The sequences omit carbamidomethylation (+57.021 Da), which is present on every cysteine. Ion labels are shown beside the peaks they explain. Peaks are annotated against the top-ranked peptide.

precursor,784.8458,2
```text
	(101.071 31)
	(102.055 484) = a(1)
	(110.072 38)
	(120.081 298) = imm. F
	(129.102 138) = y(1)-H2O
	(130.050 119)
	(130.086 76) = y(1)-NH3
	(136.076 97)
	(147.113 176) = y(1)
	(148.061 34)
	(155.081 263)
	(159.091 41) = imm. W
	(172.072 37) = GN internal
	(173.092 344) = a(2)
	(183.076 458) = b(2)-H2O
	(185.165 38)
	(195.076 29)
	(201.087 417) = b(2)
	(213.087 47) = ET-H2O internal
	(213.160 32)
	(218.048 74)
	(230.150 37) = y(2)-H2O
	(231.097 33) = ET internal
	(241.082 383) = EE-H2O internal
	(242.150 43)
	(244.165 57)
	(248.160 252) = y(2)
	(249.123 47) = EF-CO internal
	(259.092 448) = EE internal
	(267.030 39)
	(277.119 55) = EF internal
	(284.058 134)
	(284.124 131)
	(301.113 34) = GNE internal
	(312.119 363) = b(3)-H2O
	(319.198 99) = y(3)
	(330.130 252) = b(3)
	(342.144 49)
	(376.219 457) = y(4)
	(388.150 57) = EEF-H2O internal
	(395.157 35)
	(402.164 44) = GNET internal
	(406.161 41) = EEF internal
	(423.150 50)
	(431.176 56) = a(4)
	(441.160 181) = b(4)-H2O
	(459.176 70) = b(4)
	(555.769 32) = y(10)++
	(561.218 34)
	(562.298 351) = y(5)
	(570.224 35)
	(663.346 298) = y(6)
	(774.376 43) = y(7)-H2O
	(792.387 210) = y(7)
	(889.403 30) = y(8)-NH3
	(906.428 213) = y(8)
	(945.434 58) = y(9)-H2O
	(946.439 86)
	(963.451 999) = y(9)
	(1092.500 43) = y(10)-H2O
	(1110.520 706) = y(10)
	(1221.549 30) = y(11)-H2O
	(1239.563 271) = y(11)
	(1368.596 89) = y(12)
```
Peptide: EAEEFGNETWGATK
Certainty: firm, 99%
Share of listed intensity explained: 86%
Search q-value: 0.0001
Protein match: Calreticulin (calr3b, A0A0R4IL29)
Protein positions: 339-352
Species: Danio rerio
Precursor neutral mass: 1567.677 Da

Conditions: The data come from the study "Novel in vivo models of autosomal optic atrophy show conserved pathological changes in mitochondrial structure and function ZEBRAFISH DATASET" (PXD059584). The sample under study is from Danio rerio. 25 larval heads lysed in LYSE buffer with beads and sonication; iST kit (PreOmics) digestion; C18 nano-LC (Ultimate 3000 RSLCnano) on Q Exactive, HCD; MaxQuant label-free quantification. Experimental condition: material: larval heads. Digestion enzyme: trypsin. The spectra were recorded on Q Exactive. Fragment peaks have been charge-reduced to 1+ wherever their charge could be determined.